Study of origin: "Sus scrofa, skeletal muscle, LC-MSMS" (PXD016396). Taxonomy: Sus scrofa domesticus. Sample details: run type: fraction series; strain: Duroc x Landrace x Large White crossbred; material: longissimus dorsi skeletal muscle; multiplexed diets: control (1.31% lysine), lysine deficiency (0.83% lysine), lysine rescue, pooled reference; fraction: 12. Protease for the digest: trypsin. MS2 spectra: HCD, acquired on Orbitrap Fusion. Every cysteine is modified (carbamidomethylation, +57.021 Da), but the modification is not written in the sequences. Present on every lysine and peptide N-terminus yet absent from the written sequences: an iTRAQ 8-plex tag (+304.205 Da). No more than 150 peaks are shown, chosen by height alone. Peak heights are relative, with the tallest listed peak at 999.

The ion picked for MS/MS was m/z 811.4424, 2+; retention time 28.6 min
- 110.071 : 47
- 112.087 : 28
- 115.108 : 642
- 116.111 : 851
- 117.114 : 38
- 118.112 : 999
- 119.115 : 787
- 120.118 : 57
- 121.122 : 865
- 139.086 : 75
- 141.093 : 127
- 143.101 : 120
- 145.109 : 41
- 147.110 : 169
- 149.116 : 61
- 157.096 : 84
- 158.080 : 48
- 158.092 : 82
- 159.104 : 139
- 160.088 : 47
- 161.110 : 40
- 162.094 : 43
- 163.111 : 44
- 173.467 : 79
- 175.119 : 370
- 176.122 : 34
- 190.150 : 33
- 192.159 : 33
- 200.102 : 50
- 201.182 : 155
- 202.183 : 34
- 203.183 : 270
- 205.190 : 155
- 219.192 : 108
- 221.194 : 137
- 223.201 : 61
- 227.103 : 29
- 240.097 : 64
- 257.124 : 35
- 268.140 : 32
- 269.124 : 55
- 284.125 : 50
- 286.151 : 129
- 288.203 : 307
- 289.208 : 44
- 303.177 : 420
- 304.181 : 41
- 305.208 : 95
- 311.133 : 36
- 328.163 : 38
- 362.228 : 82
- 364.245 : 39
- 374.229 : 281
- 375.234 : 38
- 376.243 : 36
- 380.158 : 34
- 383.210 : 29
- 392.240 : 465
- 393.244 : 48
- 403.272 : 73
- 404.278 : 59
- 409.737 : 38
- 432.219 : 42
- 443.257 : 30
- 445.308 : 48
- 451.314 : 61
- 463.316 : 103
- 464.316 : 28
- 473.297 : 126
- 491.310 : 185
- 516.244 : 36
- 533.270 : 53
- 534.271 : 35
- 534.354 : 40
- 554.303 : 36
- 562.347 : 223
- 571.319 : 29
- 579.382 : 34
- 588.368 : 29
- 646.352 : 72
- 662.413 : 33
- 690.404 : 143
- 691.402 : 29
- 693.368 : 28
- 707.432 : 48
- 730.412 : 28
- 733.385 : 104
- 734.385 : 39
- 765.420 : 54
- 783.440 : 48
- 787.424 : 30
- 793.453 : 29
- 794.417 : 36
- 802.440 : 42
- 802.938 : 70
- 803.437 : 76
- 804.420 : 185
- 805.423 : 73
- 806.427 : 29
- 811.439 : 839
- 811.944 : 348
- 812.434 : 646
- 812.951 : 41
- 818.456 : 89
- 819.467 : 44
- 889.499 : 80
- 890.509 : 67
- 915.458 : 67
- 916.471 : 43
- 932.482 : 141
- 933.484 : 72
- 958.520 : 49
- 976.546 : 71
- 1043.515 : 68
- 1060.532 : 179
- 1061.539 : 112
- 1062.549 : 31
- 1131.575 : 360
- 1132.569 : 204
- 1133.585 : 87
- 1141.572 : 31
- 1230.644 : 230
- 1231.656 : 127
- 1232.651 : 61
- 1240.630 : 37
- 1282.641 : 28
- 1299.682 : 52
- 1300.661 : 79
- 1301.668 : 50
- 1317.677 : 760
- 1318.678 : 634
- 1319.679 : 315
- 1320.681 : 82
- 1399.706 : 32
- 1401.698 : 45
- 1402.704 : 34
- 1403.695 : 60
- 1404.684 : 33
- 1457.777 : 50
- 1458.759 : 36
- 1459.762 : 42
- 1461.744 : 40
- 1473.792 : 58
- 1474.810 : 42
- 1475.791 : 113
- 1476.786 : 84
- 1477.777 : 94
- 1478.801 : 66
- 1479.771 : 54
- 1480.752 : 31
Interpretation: SVAQQASLTEQR
Conf.: 0.99
Competing matches: none in contention
PTMs: only the fixed ones
Precursor mass error: -2.2 ppm
Intensity explained: 58%
Backbone bonds with an ion: 11 of 11
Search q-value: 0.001
Neutral mass: 1620.870 Da
Explained peaks: 118.112: reporter ion, 121.122: reporter ion, 116.111: reporter ion, 811.439: p²⁺, 119.115: reporter ion, 115.108: reporter ion, 392.240: b(1), 303.177: y(2), 175.119: y(1), 1131.575: y(10), 811.944: p²⁺ isotope, 1230.644: y(11), 562.347: b(3), 1132.569: y(10) isotope, 491.310: b(2), 804.420: y(7), 1060.532: y(9), 690.404: b(4), 932.482: y(8), 286.151: y(2)-NH3, 1231.656: y(11) isotope, 473.297: b(2)-H2O, 1061.539: y(9) isotope, 733.385: y(6), 463.316: a(2), 818.456: b(5), 158.092: y(1)-NH3, 889.499: b(6), 803.437: p-NH3²⁺ isotope, 805.423: y(7) isotope, 933.484: y(8) isotope, 646.352: y(5), 976.546: b(7), 802.938: p-NH3²⁺, 1043.515: y(9)-NH3, 915.458: y(8)-NH3, 890.509: b(6) isotope, 1232.651: y(11) 2nd isotope, 120.118: reporter ion, 533.270: y(4), 200.102: int AQ, 958.520: b(7)-H2O, 393.244: b(1) isotope, 432.219: y(3), 802.440: p-H2O²⁺, 304.181: y(2) isotope, 534.354: a(3), 364.245: a(1), 734.385: y(6) isotope, 117.114: reporter ion, 328.163: int AQQ, 516.244: y(4)-NH3, 257.124: int QQ, 534.271: y(4) isotope, 176.122: y(1) isotope, 662.413: a(4), 1062.549: y(9) 2nd isotope, 806.427: y(7) 2nd isotope, 691.402: b(4) isotope, 112.087: immonium R-NH3, 464.316: a(2) isotope